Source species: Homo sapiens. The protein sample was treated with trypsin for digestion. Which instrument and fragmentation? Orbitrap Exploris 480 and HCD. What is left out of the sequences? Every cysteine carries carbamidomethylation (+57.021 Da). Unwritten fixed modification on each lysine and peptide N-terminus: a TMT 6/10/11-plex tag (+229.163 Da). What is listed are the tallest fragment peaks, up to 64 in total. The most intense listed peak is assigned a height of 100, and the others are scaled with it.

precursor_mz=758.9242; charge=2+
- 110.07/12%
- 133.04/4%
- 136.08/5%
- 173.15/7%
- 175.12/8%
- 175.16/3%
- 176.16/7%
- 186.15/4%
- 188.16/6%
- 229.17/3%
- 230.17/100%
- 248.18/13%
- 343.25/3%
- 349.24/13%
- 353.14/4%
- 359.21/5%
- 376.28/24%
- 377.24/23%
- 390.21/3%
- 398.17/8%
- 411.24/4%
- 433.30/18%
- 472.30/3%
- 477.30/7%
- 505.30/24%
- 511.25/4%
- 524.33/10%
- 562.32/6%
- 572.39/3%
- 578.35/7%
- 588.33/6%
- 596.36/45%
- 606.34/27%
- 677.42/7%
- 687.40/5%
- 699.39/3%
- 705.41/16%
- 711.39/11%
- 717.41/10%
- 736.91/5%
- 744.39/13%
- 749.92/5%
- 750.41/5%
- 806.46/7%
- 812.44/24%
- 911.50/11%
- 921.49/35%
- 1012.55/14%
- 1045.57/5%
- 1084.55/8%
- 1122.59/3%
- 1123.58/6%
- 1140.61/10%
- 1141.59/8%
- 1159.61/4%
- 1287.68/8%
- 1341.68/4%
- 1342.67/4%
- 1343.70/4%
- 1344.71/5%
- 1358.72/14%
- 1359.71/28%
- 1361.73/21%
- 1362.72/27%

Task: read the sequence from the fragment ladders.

The precursor appears at m/z 758.9242 with charge 2+; its neutral mass is 1515.834 Da.

Start at 19.018 (water plus a proton) and follow the y series from the C-terminus:
y1 376.28: +357.26 = K(+229.16)
y2 433.30: +57.02 = G
y3 596.36: +163.06 = Y
y4 711.39: +115.03 = D
y5 812.44: +101.05 = T
y6 911.50: +99.06 = V
y7 1012.55: +101.05 = T
y8 1140.61: +128.06 = Q
MH+ minus the last y ion: 376.23 = F with the terminal +229.16

b series | from N-terminus | start H+ (1.007):
b1 377.24: +376.23 = F with the terminal +229.16
b2 505.30: +128.06 = Q
b3 606.34: +101.04 = T
b4 705.41: +99.07 = V
b5 806.46: +101.05 = T
b6 921.49: +115.03 = D
b7 1084.55: +163.06 = Y
From the last b ion up to MH+ less water: 414.28 = a gap (could be G + K(+229.16), in either order)

Result: FQTVTDYGK, 1515.834 Da (calculated).

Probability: 0.99
Annotation: 136.08 (Y immonium); 230.17 (cleaved tag); 349.24 (a(1)); 376.28 (y(1)); 377.24 (b(1)); 433.30 (y(2)); 477.30 (a(2)); 505.30 (b(2)); 578.35 (a(3)); 588.33 (b(3)-18); 596.36 (y(3)); 606.34 (b(3)); 677.42 (a(4)); 687.40 (b(4)-18); 705.41 (b(4)); 711.39 (y(4)); 749.92 (p-18^2); 750.41 (p-17^2); 806.46 (b(5)); 812.44 (y(5)); 911.50 (y(6)); 921.49 (b(6)); 1012.55 (y(7)); 1084.55 (b(7)); 1140.61 (y(8))